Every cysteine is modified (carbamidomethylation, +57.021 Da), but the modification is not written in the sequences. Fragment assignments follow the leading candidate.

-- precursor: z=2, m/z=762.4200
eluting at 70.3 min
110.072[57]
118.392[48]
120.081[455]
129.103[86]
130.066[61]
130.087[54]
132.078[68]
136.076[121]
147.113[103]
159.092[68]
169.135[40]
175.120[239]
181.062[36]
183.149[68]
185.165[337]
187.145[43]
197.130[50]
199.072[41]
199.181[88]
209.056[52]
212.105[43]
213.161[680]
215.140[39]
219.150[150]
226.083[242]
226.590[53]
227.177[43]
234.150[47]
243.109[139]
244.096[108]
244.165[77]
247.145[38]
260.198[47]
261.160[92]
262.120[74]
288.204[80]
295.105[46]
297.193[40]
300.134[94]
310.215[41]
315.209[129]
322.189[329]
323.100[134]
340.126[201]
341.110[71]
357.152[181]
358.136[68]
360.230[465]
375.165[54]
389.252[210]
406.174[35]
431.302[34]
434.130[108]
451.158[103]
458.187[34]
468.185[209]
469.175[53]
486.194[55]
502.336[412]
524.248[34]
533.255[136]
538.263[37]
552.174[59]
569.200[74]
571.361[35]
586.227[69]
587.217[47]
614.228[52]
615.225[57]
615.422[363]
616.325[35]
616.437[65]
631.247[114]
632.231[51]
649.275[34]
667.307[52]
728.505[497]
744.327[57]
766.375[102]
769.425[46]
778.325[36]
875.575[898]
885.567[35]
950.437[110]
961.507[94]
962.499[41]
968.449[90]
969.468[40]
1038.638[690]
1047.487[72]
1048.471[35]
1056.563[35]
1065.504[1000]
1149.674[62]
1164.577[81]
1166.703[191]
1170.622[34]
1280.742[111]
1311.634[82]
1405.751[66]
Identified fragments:
| m/z | ion |
|---|---|
| 175.120 | y1+ +R |
| 288.204 | y2+ +L |
| 389.252 | y3+ +T |
| 502.336 | y4+ +L |
| 615.422 | y5+ +I |
| 728.505 | y6+ +L |
| 875.575 | y7+ +F |
| 1038.638 | y8+ +Y |
| 1166.703 | y9+ +Q |
| 1280.742 | y10+ +N |
| 244.096 | b2+ +EN |
| 358.136 | b3+ +N |
| 486.194 | b4+ +Q |
| 1149.674 | y9-NH3+ |
| 226.083 | b2-H2O+ |
| 340.126 | b3-H2O+ |
| 341.110 | b3-NH3+ |
| 468.185 | b4-H2O+ |
| 631.247 | b5-H2O+ |
| 632.231 | b5-NH3+ |
| 778.325 | b6-H2O+ |
| 187.145 | int. LT-CO |
| 197.130 | int. LT-H2O |
| 199.181 | int. LI-CO |
| 215.140 | int. LT |
| 227.177 | int. LI |
| 243.109 | int. NQ |
| 261.160 | int. FL |
| 357.152 | int. NNQ |
| 406.174 | int. NQY |
| 120.081 | immonium F |
| 136.076 | immonium Y |
Best candidate: ENNQYFLILTLR
Probability: 99%
Next best: -
Chemical formula: C70H110N18O20; Calculated monoisotopic mass: 1522.8144 Da; Intensity explained: 48%; Bond coverage: 10 of 11; Taxon: Arabidopsis thaliana; Observed mass: 1522.825 Da; Stretches of unproven order: E1-N2

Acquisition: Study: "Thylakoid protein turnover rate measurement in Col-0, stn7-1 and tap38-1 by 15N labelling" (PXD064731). The analysed material came from Arabidopsis thaliana. Sample details: strain: Col-0; genotype: wild type; treatment: 15N metabolic labelling. Proteolysis was carried out with trypsin. Instrument used: Orbitrap Exploris 240. Fragmentation used: HCD.